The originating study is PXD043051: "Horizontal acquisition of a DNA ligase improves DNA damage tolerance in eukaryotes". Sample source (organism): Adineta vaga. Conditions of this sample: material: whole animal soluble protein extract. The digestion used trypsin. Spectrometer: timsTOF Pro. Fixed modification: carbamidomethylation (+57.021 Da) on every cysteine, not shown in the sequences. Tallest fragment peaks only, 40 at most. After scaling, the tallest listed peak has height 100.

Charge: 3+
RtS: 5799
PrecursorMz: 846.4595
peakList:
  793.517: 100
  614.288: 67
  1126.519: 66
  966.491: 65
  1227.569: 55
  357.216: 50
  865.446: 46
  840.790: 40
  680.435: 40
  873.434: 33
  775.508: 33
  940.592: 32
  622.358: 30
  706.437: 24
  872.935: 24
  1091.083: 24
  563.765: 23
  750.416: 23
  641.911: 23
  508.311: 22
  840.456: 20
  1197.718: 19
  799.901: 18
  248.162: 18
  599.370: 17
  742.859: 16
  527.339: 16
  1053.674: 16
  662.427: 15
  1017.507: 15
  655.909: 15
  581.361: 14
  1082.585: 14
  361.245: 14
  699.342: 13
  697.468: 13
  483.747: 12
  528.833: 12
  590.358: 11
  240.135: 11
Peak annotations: nothing assigned
Candidate: none found
Neutral mass: 2536.357 Da